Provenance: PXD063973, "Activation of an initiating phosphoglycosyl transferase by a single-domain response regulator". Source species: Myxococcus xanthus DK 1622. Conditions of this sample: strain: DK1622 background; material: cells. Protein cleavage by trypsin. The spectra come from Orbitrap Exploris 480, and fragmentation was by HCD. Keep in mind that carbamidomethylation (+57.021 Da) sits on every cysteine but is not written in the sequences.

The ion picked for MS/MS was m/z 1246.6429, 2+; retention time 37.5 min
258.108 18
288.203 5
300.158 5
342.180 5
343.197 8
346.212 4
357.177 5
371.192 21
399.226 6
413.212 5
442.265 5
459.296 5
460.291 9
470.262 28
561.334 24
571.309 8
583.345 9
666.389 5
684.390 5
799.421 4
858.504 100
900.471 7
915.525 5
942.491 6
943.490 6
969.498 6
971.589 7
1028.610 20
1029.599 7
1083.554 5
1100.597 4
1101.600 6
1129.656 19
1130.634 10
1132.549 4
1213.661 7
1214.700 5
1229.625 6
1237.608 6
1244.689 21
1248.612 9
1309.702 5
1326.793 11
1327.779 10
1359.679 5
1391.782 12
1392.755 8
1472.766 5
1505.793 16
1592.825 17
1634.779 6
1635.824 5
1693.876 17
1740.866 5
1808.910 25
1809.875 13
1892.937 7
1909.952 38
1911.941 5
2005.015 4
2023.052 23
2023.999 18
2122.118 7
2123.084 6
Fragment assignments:
- y2, 288.203
- y4, 460.291
- y5, 561.334
- y8, 858.504
- y9, 971.589
- y10, 1028.610
- y11, 1129.656
- y12, 1244.689
- y14, 1505.793
- y15, 1592.825
- y16, 1693.876
- y17, 1808.910
- y18, 1909.952
- y19, 2023.052
- y20, 2122.118
- b3, 258.108
- b4, 371.192
- b5, 470.262
- b6, 583.345
- b7, 684.390
- b8, 799.421
- b9, 900.471
- b12, 1248.612
- b16, 1634.779
- y18-NH3, 1892.937
- y19-H2O, 2005.015
- b7-H2O, 666.389
- b10-H2O, 969.498
- a4, 343.197
- a5, 442.265
- internal DAI, 300.158
- internal DAIV, 399.226
- internal PSITTA, 571.309
Candidate: ADAIVLTDTSNFDTGLPSITTALR (secure, 99%)
Mods: none; Theoretical neutral mass: 2491.2806 Da; Bonds covered: 16 of 23; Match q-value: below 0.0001; Observed mass: 2491.271 Da; Order taken from the database: A1-A3, N11-F12, P17-I19, T21-A22, L23-R24